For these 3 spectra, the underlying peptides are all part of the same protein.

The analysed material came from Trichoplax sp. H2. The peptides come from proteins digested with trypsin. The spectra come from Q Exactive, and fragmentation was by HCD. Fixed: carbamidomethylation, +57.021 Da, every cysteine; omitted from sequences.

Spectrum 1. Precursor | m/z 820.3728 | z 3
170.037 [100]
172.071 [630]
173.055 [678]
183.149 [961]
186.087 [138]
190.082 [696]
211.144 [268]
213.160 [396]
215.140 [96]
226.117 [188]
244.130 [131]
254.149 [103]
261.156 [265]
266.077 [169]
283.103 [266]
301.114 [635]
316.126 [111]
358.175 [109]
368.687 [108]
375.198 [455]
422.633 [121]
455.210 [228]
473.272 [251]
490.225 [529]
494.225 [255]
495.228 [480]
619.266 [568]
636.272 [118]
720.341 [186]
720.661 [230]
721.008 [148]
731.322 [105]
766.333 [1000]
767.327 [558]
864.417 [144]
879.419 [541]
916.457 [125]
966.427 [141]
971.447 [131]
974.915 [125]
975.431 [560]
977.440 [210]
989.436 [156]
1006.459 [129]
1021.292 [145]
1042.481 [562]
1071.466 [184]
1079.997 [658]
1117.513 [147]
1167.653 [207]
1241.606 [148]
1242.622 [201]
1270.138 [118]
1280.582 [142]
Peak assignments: b2 at 173.055, internal PI-CO at 183.149, internal GQ at 186.087, internal PI at 211.144, internal QP at 226.117, y2-NH3 at 244.130, y2 at 261.156, b3-H2O at 283.103, b3 at 301.114, y3-NH3 at 358.175, y3 at 375.198, internal PIED at 455.210, y4 at 490.225, b5-NH3 at 494.225, y5 at 619.266, y6 at 766.333, y7 at 879.419, y8 at 1042.481, y17^2 at 1079.997
Best candidate: DGQPIEDENKYQYIFEDNNK
Reliability: 99%

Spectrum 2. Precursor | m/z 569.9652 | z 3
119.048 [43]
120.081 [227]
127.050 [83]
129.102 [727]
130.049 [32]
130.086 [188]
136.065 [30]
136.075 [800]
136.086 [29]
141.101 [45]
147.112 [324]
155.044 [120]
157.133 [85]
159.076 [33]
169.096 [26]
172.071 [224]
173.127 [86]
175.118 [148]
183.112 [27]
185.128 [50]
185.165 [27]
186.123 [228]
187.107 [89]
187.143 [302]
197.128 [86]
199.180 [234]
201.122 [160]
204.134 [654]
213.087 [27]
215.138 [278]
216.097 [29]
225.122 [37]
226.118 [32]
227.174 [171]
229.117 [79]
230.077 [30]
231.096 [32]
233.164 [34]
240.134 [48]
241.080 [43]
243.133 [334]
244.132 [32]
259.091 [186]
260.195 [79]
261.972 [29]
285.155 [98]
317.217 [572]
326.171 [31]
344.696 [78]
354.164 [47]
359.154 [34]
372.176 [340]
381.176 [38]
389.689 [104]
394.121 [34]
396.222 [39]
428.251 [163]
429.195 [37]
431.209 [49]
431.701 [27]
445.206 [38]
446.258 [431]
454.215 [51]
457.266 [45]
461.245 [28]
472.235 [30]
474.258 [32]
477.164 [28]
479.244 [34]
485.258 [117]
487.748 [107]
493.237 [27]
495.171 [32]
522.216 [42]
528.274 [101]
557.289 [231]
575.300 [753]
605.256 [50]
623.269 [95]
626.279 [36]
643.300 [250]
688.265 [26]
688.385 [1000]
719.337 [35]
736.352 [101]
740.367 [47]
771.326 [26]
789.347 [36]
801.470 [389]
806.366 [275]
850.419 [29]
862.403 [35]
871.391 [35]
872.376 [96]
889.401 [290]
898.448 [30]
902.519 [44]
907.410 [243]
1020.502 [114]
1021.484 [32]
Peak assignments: y1-H2O at 129.102, y1-NH3 at 130.086, Imm-Y at 136.075, y1 at 147.112, b2-NH3 at 155.044, b2 at 172.071, y2-H2O at 186.123, y2-NH3 at 187.107, internal TL-CO at 187.143, internal TL-H2O at 197.128, internal LL-CO at 199.180, y2 at 204.134, internal TL at 215.138, internal LE-H2O at 225.122, internal LL at 227.174, internal EE-CO at 231.096, internal EE-H2O at 241.080, internal LE at 243.133, internal EE at 259.091, b3 at 285.155, y3 at 317.217, y6^2 at 344.696, internal LEE-H2O at 354.164, internal KDD at 359.154, internal LEE at 372.176, internal DDY at 394.121, b4-NH3 at 396.222, y4-H2O at 428.251, internal EELG at 429.195, b8-H2O^2 at 445.206, y4 at 446.258, b8^2 at 454.215, internal TLLE at 457.266, internal LKDD at 472.235, internal LLEE at 485.258, internal DDYT at 495.171, internal KDDY at 522.216, b5 at 528.274, y5-H2O at 557.289, y5 at 575.300, b6-NH3 at 626.279, b6 at 643.300, y6 at 688.385, b7-NH3 at 789.347, y7 at 801.470, b7 at 806.366, b8-H2O at 889.401, y8 at 902.519, b8 at 907.410, b9 at 1020.502
Best candidate: GNLKDDYTLLEELGK
Reliability: 99%

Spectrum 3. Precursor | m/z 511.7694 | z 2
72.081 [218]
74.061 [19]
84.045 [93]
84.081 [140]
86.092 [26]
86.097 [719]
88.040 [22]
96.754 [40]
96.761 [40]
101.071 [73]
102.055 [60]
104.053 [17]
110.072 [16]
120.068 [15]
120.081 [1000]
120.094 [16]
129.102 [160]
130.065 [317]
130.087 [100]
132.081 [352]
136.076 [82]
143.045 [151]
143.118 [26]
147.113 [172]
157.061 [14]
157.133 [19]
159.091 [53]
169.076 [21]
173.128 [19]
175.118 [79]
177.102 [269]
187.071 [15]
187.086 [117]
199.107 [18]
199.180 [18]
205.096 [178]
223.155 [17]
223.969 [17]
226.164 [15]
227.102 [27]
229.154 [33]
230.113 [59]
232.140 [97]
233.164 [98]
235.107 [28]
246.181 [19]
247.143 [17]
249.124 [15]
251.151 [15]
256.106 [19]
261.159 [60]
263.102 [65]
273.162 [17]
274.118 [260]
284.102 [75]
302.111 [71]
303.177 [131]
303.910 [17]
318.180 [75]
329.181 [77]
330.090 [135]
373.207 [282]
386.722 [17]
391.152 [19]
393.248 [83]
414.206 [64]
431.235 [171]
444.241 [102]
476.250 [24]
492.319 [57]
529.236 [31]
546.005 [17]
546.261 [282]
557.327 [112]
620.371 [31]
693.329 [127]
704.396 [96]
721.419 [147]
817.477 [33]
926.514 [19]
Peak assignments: Imm-V at 72.081, Imm-T at 74.061, Imm-Q-NH3 at 84.045, Imm-K-NH3 at 84.081, a1 at 88.040, Imm-Q at 101.071, Imm-F at 120.081, y1-H2O at 129.102, y1-NH3 at 130.087, y1 at 147.113, Imm-W at 159.091, y2-NH3 at 229.154, y2 at 246.181, a2 at 274.118, b2-H2O at 284.102, b2 at 302.111, internal TQV at 329.181, y3 at 393.248, internal TQVF at 476.250, y4 at 492.319, y5 at 620.371, y6-NH3 at 704.396, y6 at 721.419
Best candidate: DWTQVFVK
Reliability: 99%

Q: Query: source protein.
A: Myosin light chain kinase, smooth muscle (TRIADDRAFT_22755, B3RRX3, Trichoplax adhaerens).

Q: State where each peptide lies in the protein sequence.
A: GNLKDDYTLLEELGK (242-256), DGQPIEDENKYQYIFEDNNK (626-645), DWTQVFVK (745-752).

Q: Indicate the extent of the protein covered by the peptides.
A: 43 of its 770 residues (6%).